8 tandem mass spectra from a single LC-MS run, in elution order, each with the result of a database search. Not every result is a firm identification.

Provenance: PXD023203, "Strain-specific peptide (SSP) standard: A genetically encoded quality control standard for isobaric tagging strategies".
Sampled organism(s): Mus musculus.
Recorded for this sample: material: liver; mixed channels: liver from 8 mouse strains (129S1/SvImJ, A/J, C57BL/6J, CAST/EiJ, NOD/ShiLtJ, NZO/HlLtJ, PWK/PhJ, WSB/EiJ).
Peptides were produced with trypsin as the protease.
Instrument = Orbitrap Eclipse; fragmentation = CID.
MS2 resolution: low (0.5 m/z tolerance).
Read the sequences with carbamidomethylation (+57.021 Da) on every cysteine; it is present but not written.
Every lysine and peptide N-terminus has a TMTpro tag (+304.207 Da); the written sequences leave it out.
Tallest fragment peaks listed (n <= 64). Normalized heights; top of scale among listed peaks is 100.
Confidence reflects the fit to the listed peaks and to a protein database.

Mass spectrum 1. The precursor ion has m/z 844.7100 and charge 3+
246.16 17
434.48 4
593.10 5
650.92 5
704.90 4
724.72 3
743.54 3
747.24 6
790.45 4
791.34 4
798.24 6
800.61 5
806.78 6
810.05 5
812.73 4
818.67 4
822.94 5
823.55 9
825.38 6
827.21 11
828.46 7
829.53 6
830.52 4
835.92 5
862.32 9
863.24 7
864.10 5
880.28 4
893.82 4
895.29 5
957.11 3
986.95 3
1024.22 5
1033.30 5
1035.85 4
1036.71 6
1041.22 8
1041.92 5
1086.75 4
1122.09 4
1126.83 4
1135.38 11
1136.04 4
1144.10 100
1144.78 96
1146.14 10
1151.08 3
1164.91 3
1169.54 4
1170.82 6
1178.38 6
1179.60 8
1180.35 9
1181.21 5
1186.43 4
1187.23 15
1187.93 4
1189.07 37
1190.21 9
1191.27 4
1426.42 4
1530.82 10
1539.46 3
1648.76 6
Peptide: not identified
Precursor neutral mass: 2531.108 Da

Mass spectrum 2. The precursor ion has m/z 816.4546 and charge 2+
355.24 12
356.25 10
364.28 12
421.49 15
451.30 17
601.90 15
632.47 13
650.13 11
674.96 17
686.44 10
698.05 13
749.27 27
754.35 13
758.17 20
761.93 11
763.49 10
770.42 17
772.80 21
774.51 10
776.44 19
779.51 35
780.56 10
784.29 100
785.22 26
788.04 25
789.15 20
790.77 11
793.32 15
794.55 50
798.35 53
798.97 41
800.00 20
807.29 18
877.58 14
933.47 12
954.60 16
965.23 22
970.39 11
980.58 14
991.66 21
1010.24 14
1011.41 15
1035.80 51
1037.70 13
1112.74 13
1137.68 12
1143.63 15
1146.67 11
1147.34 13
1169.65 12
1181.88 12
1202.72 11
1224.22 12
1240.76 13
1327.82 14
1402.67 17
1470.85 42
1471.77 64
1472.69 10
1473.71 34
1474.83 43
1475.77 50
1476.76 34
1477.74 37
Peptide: SAGSAAAGPVEAAIR
ID confidence: 70%
Precursor neutral mass: 1630.895 Da
Peak labels: 749.27 (b6), 807.29 (precursor-18^2), 954.60 (y10), 877.58 (b8), 1112.74 (y12), 1240.76 (y14), 364.28 (a1), 1169.65 (y13), 1202.72 (b11)

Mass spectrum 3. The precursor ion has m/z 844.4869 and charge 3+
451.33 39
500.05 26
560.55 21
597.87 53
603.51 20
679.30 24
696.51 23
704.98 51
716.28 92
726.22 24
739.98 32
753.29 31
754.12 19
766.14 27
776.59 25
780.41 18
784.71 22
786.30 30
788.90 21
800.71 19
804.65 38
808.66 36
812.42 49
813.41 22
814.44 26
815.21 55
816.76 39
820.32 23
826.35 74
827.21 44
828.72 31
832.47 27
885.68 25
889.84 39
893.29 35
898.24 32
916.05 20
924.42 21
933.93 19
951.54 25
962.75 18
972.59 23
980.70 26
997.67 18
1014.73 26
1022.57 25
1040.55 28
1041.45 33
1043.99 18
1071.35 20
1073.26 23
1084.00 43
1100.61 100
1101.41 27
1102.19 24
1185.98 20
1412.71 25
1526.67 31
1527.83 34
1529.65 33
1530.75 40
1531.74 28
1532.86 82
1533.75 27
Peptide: QAQQIVQPQSPVAVSQSK
ID confidence: 80%
Precursor neutral mass: 2530.439 Da
Peak labels: 1100.61 (b7), 716.28 (y11^2), 889.84 (b14^2), 451.33 (y1), 1041.45 (b17^2), 753.29 (y4), 1014.73 (y16^2), 1412.71 (b10), 1022.57 (y7), 972.59 (b6), 560.55 (y8^2), 933.93 (b15^2), 754.12 (y4 M+1), 997.67 (b16^2), 780.41 (y12^2)

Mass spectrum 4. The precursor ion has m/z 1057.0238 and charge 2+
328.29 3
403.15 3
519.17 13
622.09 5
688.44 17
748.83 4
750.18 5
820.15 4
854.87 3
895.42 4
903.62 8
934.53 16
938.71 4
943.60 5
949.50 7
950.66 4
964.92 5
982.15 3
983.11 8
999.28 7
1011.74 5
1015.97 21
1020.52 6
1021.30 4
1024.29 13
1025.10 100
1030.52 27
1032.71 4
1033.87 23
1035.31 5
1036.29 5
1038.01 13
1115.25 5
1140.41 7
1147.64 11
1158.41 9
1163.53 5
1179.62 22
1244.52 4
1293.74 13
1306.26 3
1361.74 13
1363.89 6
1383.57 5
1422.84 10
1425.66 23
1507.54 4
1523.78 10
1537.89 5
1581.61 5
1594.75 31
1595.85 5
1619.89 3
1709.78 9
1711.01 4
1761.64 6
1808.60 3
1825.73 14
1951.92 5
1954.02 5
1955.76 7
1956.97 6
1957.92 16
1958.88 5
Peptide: VDATEES[Formyl]DLAQQYGVR
ID confidence: 85%
Precursor neutral mass: 2112.033 Da
Order not shown by the fragments: S7-D8, L9-A10, Y13-R16
Peak labels: 1594.75 (y14), 1179.62 (b8), 934.53 (y8), 519.17 (b2), 1293.74 (y11), 1147.64 (y10-17), 1422.84 (y12), 1523.78 (y13), 1709.78 (y15), 949.50 (b6), 1363.89 (b10), 1595.85 (y14 M+1), 950.66 (b6 M+1), 1619.89 (b12)

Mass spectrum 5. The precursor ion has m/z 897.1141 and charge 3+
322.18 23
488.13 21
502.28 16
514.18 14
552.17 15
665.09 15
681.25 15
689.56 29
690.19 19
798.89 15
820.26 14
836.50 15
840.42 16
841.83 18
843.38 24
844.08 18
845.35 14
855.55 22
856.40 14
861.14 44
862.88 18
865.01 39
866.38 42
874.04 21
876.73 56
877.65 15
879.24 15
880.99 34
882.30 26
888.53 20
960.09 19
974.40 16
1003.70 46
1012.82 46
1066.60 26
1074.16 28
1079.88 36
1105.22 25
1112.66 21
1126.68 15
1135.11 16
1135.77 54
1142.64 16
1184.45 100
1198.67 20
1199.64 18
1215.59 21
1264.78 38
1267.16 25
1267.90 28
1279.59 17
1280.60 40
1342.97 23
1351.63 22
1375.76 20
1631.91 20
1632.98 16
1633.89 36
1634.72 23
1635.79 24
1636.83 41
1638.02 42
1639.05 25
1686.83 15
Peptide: DHPVIHPNYLSTETDVEDFR isolated at M+1
ID confidence: 99%
Precursor neutral mass: 2688.320 Da (M+1 peak)
Order not shown by the fragments: P3-I5, P7-Y9, L10-T12, T14-D15, V16-E17, F19-R20
Peak labels: 1184.45 (b18^2), 1003.70 (b6 or b15-18^2), 1012.82 (b15^2), 866.38 (b5), 880.99 (y7), 689.56 (b9^2), 1066.60 (y18^2), 843.38 (y14^2), 322.18 (y2), 840.42 (b12^2), 1135.11 (y19^2), 502.28 (b6^2), 665.09 (y5), 1126.68 (b17^2)

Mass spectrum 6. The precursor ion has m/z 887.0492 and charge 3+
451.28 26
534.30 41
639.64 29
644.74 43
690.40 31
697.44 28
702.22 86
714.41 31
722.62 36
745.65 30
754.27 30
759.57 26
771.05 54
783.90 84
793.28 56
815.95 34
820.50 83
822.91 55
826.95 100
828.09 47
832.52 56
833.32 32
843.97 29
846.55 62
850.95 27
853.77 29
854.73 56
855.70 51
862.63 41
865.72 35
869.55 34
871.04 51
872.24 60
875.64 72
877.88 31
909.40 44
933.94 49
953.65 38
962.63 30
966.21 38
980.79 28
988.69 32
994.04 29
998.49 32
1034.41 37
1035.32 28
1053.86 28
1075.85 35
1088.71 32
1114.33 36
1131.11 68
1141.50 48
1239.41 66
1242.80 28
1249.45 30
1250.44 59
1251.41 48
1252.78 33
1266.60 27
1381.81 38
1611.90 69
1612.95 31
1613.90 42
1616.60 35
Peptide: YNTASYFDDHPNHPFTDEY, carrying a sodium ion in place of a proton (+21.982 Da) at an undetermined site
ID confidence: 90%
Precursor neutral mass: 2658.126 Da
Peak labels: 826.95 (b18^3), 1239.41 (b18^2), 793.28 (y6), 933.94 (b13^2), 1141.50 (y9), 1381.81 (b9), 953.65 (y15^2), 865.72 (b12^2), 988.69 (y16^2), 754.27 (b4), 1249.45 (b8-17), 639.64 (y10^2), 697.44 (y11^2), 1266.60 (b8), 759.57 (b10^2)

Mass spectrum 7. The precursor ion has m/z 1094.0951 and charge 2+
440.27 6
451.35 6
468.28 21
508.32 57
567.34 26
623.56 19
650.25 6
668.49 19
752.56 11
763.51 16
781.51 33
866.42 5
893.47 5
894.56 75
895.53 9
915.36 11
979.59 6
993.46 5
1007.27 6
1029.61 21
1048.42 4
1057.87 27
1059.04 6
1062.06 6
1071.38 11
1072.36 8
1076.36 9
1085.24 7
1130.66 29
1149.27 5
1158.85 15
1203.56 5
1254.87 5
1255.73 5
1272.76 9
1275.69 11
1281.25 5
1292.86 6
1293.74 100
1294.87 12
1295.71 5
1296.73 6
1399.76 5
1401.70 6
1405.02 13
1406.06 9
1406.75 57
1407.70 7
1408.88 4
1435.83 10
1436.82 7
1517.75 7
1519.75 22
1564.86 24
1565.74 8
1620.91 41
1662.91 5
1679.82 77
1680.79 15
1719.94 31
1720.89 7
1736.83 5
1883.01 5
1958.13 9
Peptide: YVTLIYTNYEN[Deamidated]GK
ID confidence: 99%
Precursor neutral mass: 2186.176 Da
Order not shown by the fragments: none
Peak labels: 1293.74 (y8), 1679.82 (b11), 894.56 (b5), 508.32 (y2), 1406.75 (y9), 1620.91 (y11), 781.51 (b4), 1719.94 (y12), 1130.66 (y7), 1057.87 (b6), 567.34 (b2), 1564.86 (b10), 1519.75 (y10), 468.28 (b1), 1029.61 (y6), 623.56 (y3), 668.49 (b3), 763.51 (b4-18), 1680.79 (b11 M+1), 1158.85 (b7), 1294.87 (y8 M+1), 752.56 (y4), 1275.69 (y8-18), 915.36 (y5), 1435.83 (b9), 1272.76 (b8), 895.53 (b5 M+1), 1565.74 (b10 M+1), 1436.82 (b9 M+1), 1720.89 (y12 M+1), 1407.70 (y9 M+1), 1085.24 (precursor-18^2), 440.27 (a1), 650.25 (b3-18), 1059.04 (b6 M+1), 451.35 (y1), 1736.83 (b12), 866.42 (a5), 1662.91 (b11-17), 1254.87 (b8-18)

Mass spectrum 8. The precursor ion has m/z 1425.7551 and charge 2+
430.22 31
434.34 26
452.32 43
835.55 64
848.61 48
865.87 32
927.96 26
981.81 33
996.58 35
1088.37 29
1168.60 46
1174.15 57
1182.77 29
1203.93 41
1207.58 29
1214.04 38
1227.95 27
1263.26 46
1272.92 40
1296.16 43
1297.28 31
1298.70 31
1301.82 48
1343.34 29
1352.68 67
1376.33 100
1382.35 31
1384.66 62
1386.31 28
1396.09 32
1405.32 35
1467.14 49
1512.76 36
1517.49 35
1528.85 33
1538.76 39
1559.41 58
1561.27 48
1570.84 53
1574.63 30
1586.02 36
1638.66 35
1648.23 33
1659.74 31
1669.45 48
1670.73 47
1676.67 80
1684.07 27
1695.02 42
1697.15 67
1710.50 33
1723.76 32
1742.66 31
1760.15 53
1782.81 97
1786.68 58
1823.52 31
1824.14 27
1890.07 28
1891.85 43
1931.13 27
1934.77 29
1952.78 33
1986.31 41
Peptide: ETAIELGYLTAEQFDEWVK
ID confidence: 35%
Precursor neutral mass: 2849.496 Da
Peak labels: 835.55 (y11^2), 1384.66 (y8), 848.61 (b5), 1986.31 (b15), 865.87 (y4), 1890.07 (y13), 434.34 (b1)